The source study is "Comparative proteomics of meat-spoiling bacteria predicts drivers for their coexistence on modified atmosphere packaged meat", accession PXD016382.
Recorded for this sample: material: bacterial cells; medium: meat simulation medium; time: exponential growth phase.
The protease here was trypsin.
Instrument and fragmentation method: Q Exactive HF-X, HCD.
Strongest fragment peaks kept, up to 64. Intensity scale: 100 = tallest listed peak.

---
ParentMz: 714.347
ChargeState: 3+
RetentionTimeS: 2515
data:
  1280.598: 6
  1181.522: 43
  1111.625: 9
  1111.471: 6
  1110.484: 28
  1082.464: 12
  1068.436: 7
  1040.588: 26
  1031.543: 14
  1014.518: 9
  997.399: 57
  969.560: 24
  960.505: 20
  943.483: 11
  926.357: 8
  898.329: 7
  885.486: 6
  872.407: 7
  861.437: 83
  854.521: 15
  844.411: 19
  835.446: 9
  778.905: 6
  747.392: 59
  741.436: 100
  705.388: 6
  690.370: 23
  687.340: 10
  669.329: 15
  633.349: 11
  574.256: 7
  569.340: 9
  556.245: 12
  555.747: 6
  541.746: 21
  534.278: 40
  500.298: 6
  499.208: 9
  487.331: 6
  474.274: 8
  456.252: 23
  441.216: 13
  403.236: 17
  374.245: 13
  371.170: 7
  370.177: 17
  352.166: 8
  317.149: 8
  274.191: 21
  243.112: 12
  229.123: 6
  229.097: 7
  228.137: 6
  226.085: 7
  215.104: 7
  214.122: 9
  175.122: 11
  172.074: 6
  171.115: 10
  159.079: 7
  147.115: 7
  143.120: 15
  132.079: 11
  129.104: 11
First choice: VDSENHEDAIAVNGGVMEVR
How sure: 99%
Modifications: none; Monoisotopic mass: 2139.9855 Da; Intensity explained: 54%; Protein: ATP synthase epsilon chain (atpC, A0AAW8R7V2); Taxon: Carnobacterium divergens; Order not fixed by the main ion series: V1-D2, S3-D8
Peak annotations: 175.122 y1 +R, 274.191 y2 +V, 403.236 y3 +E, 534.278 y4 +M, 633.349 y5 +V, 690.370 y6 +G, 747.392 y7 +G, 861.437 y8 +N, 960.505 y9 +V, 1031.543 y10 +A, 215.104 b2 +VD, 926.357 b8, 997.399 b9 +A, 499.208 b9^2, 1110.484 b10 +I, 555.747 b10^2, 1181.522 b11 +A, 1280.598 b12 +V, 844.411 y8-NH3, 943.483 y9-NH3, 1014.518 y10-NH3, 143.120 AV-CO internal, 171.115 AV internal, 172.074 NG internal, 214.122 VN internal, 229.097 NGG internal, 229.123 EV internal